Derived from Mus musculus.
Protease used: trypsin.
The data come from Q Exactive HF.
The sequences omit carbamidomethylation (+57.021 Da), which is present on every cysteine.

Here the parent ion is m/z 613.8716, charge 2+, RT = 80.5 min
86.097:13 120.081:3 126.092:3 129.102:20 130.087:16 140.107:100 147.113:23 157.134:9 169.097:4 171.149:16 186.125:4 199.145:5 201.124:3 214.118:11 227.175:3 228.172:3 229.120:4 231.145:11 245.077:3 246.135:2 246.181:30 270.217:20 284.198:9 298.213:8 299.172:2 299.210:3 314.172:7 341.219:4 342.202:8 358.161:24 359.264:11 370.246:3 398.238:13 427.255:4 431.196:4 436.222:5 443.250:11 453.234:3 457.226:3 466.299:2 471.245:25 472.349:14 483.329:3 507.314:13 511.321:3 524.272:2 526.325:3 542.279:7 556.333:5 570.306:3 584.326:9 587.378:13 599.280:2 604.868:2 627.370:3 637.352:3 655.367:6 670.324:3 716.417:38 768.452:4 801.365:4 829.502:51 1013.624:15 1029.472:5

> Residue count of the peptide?
Residue count: 11.

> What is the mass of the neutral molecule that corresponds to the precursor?
The expression (m/z − 1.00728) × 2 evaluates to 1225.729 Da.

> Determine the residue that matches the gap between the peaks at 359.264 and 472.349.
Here the gap is 113.085, a match for leucine or isoleucine (L/I) with its residue mass of 113.084.

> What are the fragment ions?
y1 (147.11); y2 (246.18); y3 (359.26); y4 (472.35); y5 (587.38); y6 (716.42); y7 (829.50); y8 (1013.62); y8 2+ (507.31); b3 (214.12); b4 (398.24); b5 (511.32); y1-H2O (129.10); y1-NH3 (130.09); y2-H2O (228.17); a3 (186.13); a4 (370.25); a5 (483.33); prec-H2O 2+ (604.87); internal-DL-CO (201.12); internal-LI (227.18); internal-DL (229.12); internal-ED (245.08); internal-K(+56.03)L-CO (270.22); internal-VK(+56.03) (284.20); internal-K(+56.03)L (298.21); internal-GVK(+56.03) (341.22); internal-DLI (342.20); internal-LED (358.16); internal-K(+56.03)LE (427.26); internal-LEDL (471.25); internal-VK(+56.03)LE (526.33); internal-K(+56.03)LED (542.28); immonium L/I (86.10)

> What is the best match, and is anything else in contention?
#1 GGVK(+56.03)LEDLIVK: 90%

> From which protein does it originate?
Acetyl-CoA acetyltransferase, mitochondrial (Acat1, Q8QZT1), residues 168 to 178.

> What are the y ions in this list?
y1, y2, y3, y4, y5, y6, y7 and y8.

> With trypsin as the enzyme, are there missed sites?
No site was missed.